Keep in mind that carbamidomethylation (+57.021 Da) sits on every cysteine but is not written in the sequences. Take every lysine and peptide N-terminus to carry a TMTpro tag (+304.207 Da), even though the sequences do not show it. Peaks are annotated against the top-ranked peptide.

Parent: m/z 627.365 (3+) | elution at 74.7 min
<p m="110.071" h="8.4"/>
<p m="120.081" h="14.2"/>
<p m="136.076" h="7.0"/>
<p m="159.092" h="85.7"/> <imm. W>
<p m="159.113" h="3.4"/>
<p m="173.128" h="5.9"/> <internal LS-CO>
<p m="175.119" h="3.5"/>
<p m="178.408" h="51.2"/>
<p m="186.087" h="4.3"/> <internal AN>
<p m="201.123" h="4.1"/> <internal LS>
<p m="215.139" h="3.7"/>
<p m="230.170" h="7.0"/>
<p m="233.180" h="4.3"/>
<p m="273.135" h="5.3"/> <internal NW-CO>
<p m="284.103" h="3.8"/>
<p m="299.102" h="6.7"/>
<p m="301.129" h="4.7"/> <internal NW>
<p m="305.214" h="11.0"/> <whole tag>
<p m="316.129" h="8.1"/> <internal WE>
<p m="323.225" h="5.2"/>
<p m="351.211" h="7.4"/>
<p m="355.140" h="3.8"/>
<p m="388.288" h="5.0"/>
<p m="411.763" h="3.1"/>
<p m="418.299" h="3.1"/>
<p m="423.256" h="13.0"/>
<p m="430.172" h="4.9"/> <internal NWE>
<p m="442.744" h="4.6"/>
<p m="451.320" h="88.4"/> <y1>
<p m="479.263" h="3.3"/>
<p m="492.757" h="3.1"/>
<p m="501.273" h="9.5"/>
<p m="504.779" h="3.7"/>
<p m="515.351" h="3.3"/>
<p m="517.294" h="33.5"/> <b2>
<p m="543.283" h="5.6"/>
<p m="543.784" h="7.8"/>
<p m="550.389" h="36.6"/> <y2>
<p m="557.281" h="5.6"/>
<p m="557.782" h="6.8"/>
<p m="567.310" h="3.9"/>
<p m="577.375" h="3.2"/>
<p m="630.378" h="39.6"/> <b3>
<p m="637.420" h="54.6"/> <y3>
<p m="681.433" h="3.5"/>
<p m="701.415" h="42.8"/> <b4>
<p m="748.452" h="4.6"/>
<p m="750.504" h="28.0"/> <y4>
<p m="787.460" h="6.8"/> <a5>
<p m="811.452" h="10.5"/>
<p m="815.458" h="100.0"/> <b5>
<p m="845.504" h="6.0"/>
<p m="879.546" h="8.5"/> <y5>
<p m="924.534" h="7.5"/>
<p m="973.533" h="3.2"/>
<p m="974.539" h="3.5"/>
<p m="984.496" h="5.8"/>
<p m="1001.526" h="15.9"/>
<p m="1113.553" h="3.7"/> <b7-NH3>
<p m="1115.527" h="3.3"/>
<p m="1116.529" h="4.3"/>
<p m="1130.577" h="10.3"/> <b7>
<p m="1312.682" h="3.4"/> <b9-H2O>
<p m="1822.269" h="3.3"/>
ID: PDIANWELSVK
Conf.: 0.99
Formula: C74[13C]14H140N16[15N]4O24; Calculated monoisotopic mass: 1879.0700 Da; Matched intensity: 67%; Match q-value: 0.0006; Source protein: Propionyl-CoA carboxylase alpha chain, mitochondrial (PCCA, P05165); Protein's organism: Homo sapiens; Order not fixed by the main ion series: P1-D2

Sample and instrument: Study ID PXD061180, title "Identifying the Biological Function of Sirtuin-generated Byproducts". Species of origin: Homo sapiens. Sample details: strain: HCT116; material: cell lysate; extract: soluble fraction after 48-58 °C heat gradient; multiplexed treatments: water control, O-acetyl-ADP-ribose, ADP-ribose, nicotinamide, NAD, AMP (1 mM each). Digestion enzyme: trypsin. Mass spectrometer Orbitrap Fusion Lumos, fragmentation HCD.